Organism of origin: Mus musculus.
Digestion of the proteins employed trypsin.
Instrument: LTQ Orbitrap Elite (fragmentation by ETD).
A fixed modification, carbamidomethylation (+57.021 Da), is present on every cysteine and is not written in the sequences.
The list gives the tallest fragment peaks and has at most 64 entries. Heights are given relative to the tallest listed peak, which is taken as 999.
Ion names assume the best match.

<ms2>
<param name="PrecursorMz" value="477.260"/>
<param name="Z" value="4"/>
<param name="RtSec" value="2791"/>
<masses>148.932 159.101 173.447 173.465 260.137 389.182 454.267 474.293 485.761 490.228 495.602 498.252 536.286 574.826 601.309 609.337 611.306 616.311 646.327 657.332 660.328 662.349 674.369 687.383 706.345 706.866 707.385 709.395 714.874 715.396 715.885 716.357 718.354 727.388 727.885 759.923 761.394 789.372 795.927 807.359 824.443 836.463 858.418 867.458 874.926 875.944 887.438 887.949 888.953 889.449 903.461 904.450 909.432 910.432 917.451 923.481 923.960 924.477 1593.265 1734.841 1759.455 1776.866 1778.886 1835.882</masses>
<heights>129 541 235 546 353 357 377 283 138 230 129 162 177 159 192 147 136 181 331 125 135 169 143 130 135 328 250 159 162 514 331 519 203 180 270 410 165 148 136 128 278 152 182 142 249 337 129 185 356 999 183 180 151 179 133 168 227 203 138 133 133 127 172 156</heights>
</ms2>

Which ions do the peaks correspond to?
662.349,y5
260.137,z2
389.182,z3
490.228,z4
646.327,z5
485.761,z8 2+
536.286,z9 2+
727.388,z12 2+
1776.866,z15
454.267,c4
836.463,c7
709.395,c12 2+
759.923,c13 2+
824.443,c14 2+
888.953,c15 2+
727.885,z12 2+ M+1

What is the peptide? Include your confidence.
IPPERPETLPNRTEEK - 99%

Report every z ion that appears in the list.
z2, z3, z4, z5, z8, z9, z12 and z15.

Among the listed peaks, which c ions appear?
c4, c7, c12, c13, c14 and c15.

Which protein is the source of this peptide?
SH3 domain-containing kinase-binding protein 1 (Sh3kbp1, Q8R550), residues 408 to 423.